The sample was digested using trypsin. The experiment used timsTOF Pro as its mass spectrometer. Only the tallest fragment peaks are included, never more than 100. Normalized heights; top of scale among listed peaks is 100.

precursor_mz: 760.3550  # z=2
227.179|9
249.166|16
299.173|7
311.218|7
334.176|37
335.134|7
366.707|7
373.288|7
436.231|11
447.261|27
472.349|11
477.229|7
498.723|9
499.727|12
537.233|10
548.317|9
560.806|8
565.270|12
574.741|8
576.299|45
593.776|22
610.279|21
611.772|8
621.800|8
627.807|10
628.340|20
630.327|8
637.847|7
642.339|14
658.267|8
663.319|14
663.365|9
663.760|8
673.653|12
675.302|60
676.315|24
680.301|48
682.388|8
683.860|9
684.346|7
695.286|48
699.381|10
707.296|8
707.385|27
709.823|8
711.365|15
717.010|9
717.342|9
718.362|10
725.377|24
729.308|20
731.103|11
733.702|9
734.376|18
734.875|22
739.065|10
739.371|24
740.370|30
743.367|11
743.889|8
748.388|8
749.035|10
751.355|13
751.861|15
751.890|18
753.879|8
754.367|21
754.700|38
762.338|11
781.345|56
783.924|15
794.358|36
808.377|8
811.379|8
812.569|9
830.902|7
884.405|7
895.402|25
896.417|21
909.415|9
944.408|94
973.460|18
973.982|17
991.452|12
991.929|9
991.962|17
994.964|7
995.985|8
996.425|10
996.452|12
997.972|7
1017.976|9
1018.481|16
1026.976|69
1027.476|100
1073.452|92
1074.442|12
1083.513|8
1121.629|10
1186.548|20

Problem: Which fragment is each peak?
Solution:
436.231,y3 +NFR
565.270,y4 +E
680.301,y5 +D
781.345,y6 +T
944.408,y7 +Y
1073.452,y8 +Q[+0.9840]
537.233,y8^2
1186.548,y9 +L
593.776,y9^2
675.302,y10^2 +Y
334.176,b3 +AVY
447.261,b4 +L
576.299,b5 +Q[+0.9840]
739.371,b6 +Y
751.355,parent-H2O^2
751.861,parent-H2O^2 13C

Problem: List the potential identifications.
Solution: AVYLQ[+0.9840]YTDENFR
Match confidence: 99%

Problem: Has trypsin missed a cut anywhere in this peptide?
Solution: Count: 0.

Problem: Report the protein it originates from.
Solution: ferroxidase (CP, A0A3Q1NJB1), residues 70 to 81.